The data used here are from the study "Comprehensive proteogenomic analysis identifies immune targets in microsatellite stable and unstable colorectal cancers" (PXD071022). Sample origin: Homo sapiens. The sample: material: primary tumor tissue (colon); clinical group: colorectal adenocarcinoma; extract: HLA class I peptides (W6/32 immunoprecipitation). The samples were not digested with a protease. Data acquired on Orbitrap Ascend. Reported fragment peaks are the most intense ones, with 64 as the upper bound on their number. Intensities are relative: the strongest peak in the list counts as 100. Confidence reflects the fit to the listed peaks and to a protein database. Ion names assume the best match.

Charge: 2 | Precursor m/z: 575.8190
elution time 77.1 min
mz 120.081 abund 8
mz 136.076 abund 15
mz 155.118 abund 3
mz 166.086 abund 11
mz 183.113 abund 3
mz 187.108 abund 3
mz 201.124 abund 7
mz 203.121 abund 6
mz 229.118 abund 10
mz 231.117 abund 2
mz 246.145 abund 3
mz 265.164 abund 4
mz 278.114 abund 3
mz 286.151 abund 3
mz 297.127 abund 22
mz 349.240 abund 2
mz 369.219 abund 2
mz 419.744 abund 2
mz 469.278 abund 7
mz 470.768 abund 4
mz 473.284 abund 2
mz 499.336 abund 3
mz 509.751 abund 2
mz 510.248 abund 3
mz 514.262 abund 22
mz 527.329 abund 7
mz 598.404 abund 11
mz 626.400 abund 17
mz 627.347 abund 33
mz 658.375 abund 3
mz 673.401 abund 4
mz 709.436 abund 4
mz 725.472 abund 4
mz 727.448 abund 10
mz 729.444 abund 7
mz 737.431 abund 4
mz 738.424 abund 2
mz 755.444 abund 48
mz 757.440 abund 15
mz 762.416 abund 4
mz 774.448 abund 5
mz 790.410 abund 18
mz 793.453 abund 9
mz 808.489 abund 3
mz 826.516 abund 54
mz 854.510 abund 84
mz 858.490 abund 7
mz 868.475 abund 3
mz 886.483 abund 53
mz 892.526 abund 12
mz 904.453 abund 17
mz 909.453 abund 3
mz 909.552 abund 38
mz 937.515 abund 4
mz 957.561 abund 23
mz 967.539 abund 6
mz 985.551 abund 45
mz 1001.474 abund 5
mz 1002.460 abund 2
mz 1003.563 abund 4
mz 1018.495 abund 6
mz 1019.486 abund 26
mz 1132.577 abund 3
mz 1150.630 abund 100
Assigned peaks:
y1 +F	166.086
y2 +M	297.127
b2 +RE	286.151
b4 +KI	527.329
b5 +V	626.400
b6 +E	755.444
b7 +V	854.510
b8 +M	985.551
b6-18	737.431
b6-18^2+	369.219
b8-18	967.539
a4	499.336
a5	598.404
a6	727.448
a7	826.516
a8	957.561
p	1150.630
imm. F	120.081
Match: REKIVEVMF (99%)
PTMs: none | Molecular formula: C52H87N13O14S | Calculated mass: 1149.6216 Da | Precursor error: +1.6 ppm | Cleavages seen: 6 of 8 | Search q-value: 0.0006 | Source protein: Actin-related protein 2 (ACTR2, P61160) | Protein positions: 120-128
Likely co-fragmented peptide: DVYTSLGQLR, charge 2, m/z 576.31; its peaks: y4 473.284, y6 673.401, y7 774.448, y8 937.515